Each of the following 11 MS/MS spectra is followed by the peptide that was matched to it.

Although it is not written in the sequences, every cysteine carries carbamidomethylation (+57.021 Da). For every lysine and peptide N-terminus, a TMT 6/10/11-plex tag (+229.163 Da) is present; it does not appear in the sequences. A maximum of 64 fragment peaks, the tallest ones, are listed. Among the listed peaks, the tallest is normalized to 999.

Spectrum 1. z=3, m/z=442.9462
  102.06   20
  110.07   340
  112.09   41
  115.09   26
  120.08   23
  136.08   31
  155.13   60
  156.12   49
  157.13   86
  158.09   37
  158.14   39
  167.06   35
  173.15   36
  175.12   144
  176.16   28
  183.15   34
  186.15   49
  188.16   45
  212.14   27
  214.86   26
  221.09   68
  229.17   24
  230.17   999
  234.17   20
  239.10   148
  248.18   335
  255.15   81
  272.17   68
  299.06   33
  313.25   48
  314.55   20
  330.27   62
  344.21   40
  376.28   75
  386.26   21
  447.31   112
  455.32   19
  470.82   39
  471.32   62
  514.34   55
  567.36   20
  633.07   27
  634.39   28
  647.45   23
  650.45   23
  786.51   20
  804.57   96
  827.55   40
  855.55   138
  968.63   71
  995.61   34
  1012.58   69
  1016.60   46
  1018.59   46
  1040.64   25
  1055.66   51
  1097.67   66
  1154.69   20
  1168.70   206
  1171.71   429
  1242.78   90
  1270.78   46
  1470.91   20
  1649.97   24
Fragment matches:
y1 +R: 175.12
y2 +P: 272.17
y8: 1040.64
b2 +GG: 344.21
b5 +PGK: 855.55
b6 +L: 968.63
b7 +S: 1055.66
y1-NH3: 158.09
y2-NH3: 255.15
a5: 827.55
imm R-NH3: 112.09
tag ion: 230.17
Candidates:
- GGPGKLSPR (prob. 0.90)
Monoisotopic mass: 1325.8185 Da
Error: -1.3 ppm
Matched intensity: 34%
Taxon: Homo sapiens

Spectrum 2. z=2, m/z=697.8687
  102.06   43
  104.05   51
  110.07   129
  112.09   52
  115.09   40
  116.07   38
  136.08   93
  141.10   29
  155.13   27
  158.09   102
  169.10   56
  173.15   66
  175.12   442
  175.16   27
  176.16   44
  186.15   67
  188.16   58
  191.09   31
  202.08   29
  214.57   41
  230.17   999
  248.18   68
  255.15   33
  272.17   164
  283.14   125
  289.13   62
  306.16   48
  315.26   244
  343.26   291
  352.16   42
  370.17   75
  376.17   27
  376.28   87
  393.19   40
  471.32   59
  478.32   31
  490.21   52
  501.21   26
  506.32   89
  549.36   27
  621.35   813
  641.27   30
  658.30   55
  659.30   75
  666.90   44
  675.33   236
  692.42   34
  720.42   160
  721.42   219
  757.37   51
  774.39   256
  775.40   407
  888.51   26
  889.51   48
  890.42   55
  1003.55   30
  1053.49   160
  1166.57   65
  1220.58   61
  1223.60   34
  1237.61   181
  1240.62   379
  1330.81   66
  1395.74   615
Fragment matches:
y1 +R: 175.12
y2 +M: 306.16
y3 +S: 393.19
y6 +PAN: 675.33
y7 +V: 774.39
b1 +L: 343.26
b2 +Y: 506.32
b3 +D: 621.35
b4 +V: 720.42
b6 +PA: 888.51
y1-NH3: 158.09
y2-NH3: 289.13
y3-NH3: 376.17
y4-NH3: 490.21
y6-NH3: 658.30
y7-NH3: 757.37
a1: 315.26
a2: 478.32
a4: 692.42
int. PAN: 283.14
int. PANS: 370.17
int. PANSM: 501.21
imm M: 104.05
imm R-NH3: 112.09
imm Y: 136.08
tag ion: 230.17
Candidates:
- LYDVPANSMR (prob. 0.99)
Monoisotopic mass: 1393.7227 Da
Error: +0.1 ppm
Matched intensity: 55%
Taxon: Homo sapiens

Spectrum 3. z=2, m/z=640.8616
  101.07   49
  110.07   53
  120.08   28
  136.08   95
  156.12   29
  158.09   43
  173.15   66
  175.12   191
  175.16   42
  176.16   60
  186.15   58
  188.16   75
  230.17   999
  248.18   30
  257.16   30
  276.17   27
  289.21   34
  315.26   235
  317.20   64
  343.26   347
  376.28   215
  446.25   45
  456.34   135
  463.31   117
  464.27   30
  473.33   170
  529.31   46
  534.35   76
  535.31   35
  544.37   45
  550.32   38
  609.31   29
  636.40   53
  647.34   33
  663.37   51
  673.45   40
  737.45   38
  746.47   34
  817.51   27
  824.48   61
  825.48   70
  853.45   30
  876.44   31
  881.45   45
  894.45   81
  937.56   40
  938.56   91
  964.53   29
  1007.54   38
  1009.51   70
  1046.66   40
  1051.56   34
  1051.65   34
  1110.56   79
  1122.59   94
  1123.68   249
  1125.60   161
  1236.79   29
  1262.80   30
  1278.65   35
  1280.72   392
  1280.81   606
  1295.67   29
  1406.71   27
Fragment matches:
y1 +R: 175.12
y9: 964.53
b1 +S: 317.20
b2 +F: 464.27
b3 +A: 535.31
b4 +Q: 663.37
b7 +SSG: 894.45
b8 +L: 1007.54
y1-NH3: 158.09
y2-NH3: 257.16
b7-H2O: 876.44
a1: 289.21
precursor: 1280.72
imm Q: 101.07
imm F: 120.08
tag ion: 230.17
Candidates:
- SFAQSSGLVR (prob. 0.90)
Monoisotopic mass: 1279.7087 Da
Error: -0.1 ppm
Matched intensity: 34%
Taxon: Homo sapiens

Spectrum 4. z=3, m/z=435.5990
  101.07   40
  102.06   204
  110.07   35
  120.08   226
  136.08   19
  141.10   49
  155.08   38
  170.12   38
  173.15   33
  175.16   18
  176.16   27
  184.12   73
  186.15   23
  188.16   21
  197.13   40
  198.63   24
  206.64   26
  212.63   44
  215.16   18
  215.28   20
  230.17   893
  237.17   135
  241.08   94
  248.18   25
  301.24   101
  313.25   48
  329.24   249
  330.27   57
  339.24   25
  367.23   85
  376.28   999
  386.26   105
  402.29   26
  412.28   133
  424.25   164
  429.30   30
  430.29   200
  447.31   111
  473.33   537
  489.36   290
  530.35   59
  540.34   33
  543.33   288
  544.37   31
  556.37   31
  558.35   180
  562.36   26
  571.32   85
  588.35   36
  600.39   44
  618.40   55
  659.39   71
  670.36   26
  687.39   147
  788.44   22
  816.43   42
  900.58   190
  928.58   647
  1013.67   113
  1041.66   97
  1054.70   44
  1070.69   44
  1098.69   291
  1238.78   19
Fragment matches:
y1 +K: 376.28
y2 +I: 489.36
y3 +E: 618.40
b1 +V: 329.24
b2 +T: 430.29
b3 +Q: 558.35
b4 +E: 687.39
b5 +E: 816.43
y3-H2O: 600.39
b2-H2O: 412.28
b3-H2O: 540.34
b4-NH3: 670.36
a1: 301.24
a2: 402.29
a3: 530.35
a4: 659.39
a5: 788.44
imm Q: 101.07
imm E: 102.06
tag ion: 230.17
Candidates:
- VTQEEIK (prob. 0.99)
Monoisotopic mass: 1303.7753 Da
Error: -0.1 ppm
Matched intensity: 48%
Taxon: Homo sapiens

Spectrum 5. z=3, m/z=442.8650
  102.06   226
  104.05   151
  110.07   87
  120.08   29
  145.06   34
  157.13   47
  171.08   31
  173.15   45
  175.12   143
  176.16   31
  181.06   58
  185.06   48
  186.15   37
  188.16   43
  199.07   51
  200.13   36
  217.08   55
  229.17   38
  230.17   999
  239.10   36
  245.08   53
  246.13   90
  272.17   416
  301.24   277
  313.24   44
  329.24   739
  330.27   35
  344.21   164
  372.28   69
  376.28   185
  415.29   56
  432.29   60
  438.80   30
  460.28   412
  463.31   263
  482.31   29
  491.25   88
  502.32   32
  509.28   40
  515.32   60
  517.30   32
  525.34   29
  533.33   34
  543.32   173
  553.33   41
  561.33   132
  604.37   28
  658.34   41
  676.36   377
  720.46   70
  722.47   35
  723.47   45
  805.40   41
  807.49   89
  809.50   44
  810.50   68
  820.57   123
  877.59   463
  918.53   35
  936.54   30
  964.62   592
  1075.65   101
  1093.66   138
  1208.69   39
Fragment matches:
y1 +R: 175.12
y2 +P: 272.17
b1 +N: 344.21
b2 +M(+15.99): 491.25
imm M: 104.05
tag ion: 230.17
Candidates:
- NM(+15.99)M(+15.99)AACDPR (prob. 0.90)
Monoisotopic mass: 1325.5729 Da
Error: +0.2 ppm
Matched intensity: 24%

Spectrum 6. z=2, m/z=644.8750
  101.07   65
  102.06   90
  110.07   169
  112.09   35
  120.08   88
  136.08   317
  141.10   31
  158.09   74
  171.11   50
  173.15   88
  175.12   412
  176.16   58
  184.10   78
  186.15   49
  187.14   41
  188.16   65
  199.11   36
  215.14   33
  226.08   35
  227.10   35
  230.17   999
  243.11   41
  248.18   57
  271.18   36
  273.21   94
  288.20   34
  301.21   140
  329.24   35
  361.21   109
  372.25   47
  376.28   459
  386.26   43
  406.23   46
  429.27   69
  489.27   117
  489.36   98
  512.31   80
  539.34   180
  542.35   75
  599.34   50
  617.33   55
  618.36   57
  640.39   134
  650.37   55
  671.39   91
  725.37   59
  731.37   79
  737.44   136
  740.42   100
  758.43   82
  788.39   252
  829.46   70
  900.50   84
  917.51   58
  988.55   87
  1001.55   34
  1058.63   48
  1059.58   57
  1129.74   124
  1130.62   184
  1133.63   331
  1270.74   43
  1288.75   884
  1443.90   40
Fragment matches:
y1 +R: 175.12
y2 +I: 288.20
y6: 618.36
y9 +GLE: 917.51
y10 +A: 988.55
b1 +A: 301.21
b2 +A: 372.25
b3 +G: 429.27
b4 +L: 542.35
b5 +E: 671.39
b6 +S: 758.43
b7 +A: 829.46
b8 +A: 900.50
b9 +T: 1001.55
y1-NH3: 158.09
y2-NH3: 271.18
b6-H2O: 740.42
a1: 273.21
precursor: 1288.75
imm E: 102.06
imm R-NH3: 112.09
tag ion: 230.17
Candidates:
- AAGLESAATIR (prob. 0.99)
Monoisotopic mass: 1287.7350 Da
Error: +0.4 ppm
Matched intensity: 47%
Taxon: Homo sapiens

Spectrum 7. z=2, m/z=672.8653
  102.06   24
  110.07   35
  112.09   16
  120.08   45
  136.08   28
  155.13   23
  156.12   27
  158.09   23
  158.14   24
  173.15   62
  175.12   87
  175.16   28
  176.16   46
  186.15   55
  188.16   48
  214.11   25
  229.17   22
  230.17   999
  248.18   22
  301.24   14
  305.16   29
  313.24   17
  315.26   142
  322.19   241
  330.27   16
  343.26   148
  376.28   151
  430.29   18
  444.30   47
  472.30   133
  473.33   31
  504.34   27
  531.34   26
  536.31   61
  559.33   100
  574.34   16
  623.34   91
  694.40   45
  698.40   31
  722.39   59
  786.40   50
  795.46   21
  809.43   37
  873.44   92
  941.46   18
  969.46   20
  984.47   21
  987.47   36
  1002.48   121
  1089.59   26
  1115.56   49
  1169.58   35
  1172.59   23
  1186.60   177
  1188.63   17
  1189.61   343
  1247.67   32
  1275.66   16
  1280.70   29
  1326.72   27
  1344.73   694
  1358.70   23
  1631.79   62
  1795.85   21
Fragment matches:
y1 +K: 376.28
y2 +C: 536.31
y3 +S: 623.34
y4 +Y: 786.40
y5 +S: 873.44
y6 +E: 1002.48
b1 +I: 343.26
b2 +E: 472.30
b3 +S: 559.33
b4 +Y: 722.39
b5 +S: 809.43
b6 +C: 969.46
y6-H2O: 984.47
a1: 315.26
a2: 444.30
a3: 531.34
a4: 694.40
a6: 941.46
precursor: 1344.73
imm E: 102.06
imm Y: 136.08
tag ion: 230.17
Candidates:
- IESYSCK (prob. 0.99)
Monoisotopic mass: 1343.7161 Da
Error: -0.0 ppm
Matched intensity: 61%
Taxon: Homo sapiens

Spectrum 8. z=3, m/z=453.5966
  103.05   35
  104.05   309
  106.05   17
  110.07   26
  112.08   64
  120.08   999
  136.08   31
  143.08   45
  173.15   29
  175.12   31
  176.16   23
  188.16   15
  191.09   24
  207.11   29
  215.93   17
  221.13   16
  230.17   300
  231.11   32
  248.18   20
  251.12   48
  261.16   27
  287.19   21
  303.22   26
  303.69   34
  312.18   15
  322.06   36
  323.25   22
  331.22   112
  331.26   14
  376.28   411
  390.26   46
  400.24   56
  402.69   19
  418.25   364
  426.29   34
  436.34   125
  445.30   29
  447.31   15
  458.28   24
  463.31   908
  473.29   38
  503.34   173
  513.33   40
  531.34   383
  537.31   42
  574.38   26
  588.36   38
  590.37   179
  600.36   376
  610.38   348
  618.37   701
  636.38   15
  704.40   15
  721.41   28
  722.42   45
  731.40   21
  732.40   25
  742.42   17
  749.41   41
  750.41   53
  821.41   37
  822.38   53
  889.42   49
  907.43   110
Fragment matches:
y1 +K: 376.28
y2 +S: 463.31
y3 +F: 610.38
b1 +T: 331.22
b2 +S: 418.25
b3 +L: 531.34
b4 +S: 618.37
b5 +M: 749.41
y2-H2O: 445.30
b2-H2O: 400.24
b3-H2O: 513.33
b4-H2O: 600.36
b5-H2O: 731.40
a1: 303.22
a2: 390.26
a3: 503.34
a4: 590.37
a5: 721.41
imm M: 104.05
imm F: 120.08
tag ion: 230.17
Candidates:
- TSLSMFSK (prob. 0.99)
Monoisotopic mass: 1357.7681 Da
Error: -0.1 ppm
Matched intensity: 80%
Taxon: Homo sapiens

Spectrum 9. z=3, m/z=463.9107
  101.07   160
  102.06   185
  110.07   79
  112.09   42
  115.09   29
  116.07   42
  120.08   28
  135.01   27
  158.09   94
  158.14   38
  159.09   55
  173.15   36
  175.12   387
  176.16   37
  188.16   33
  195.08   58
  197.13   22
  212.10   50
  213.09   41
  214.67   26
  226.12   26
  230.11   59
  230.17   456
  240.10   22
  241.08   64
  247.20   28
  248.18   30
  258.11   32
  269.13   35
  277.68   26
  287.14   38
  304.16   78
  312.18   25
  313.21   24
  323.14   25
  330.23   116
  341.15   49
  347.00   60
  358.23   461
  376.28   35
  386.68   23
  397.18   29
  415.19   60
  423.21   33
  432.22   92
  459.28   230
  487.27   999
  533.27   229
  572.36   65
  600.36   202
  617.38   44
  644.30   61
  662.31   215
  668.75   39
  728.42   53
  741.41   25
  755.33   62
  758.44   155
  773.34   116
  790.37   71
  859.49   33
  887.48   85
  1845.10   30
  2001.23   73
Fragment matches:
y1 +R: 175.12
y2 +E: 304.16
y3 +Q: 432.22
y4 +T: 533.27
y5 +E: 662.31
y6 +Q: 790.37
b1 +Q: 358.23
b2 +E: 487.27
b3 +L: 600.36
b4 +Q: 728.42
y1-NH3: 158.09
y2-NH3: 287.14
y3-NH3: 415.19
y5-H2O: 644.30
y6-NH3: 773.34
y6-H2O++: 386.68
a1: 330.23
a2: 459.28
a3: 572.36
int. TQ-H2O: 212.10
int. TQ: 230.11
int. QE-H2O: 240.10
int. QE: 258.11
imm Q: 101.07
imm E: 102.06
imm R-NH3: 112.09
tag ion: 230.17
Candidates:
- QELQETQER (prob. 0.99)
Monoisotopic mass: 1388.7099 Da
Error: +0.3 ppm
Matched intensity: 74%
Taxon: Homo sapiens

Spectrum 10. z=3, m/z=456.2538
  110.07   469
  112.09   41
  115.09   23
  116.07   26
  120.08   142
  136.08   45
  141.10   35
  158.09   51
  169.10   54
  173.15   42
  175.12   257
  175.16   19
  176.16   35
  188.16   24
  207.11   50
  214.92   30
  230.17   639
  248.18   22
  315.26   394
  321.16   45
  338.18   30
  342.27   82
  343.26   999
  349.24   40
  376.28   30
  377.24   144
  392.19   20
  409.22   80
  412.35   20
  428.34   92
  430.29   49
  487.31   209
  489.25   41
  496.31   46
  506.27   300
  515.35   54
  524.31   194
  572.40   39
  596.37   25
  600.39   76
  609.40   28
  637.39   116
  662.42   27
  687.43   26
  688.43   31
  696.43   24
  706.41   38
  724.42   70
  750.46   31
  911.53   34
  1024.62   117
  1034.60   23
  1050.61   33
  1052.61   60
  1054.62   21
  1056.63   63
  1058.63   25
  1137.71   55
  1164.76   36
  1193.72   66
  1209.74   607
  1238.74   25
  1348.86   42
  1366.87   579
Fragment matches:
y1 +R: 175.12
y2 +Y: 338.18
y3 +A: 409.22
y4 +P: 506.27
b1 +F: 377.24
b2 +F: 524.31
b3 +L: 637.39
b4 +S: 724.42
y1-NH3: 158.09
y2-NH3: 321.16
y3-NH3: 392.19
y4-NH3: 489.25
b4-H2O: 706.41
a1: 349.24
a2: 496.31
a3: 609.40
a4: 696.43
imm H: 110.07
imm R-NH3: 112.09
imm F: 120.08
imm Y: 136.08
tag ion: 230.17
Candidates:
- FFLSHPAYR (prob. 0.99)
Monoisotopic mass: 1365.7396 Da
Error: -0.1 ppm
Matched intensity: 40%

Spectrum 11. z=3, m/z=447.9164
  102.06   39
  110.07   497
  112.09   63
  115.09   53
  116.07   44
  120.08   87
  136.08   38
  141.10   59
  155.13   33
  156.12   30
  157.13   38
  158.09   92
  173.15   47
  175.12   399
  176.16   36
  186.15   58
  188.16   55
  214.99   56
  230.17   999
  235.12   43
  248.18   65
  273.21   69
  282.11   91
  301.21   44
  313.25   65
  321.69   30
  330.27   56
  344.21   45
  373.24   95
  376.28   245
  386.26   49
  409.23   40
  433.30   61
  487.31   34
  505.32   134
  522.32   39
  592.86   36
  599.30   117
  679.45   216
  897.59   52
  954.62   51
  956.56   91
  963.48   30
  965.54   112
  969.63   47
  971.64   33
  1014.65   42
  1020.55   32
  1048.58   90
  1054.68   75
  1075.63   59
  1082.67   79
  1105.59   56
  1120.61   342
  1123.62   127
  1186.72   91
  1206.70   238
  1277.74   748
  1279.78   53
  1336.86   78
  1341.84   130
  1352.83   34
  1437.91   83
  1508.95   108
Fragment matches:
y1 +R: 175.12
y3 +KF: 679.45
y6 +NGD: 965.54
b5: 1020.55
y1-NH3: 158.09
b4-CH4SO: 599.30
b5-CH4SO: 956.56
imm R-NH3: 112.09
imm F: 120.08
tag ion: 230.17
Candidates:
- M(+15.99)NGDKFR (prob. 0.90)
Monoisotopic mass: 1340.7277 Da
Error: -0.2 ppm
Matched intensity: 31%

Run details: Sample source (organism): Homo sapiens. Digestion was done with trypsin. Data acquired on Q Exactive HF-X. Peaks come from MaxQuant's processed lists, in which most multiply charged fragments are given as 1+.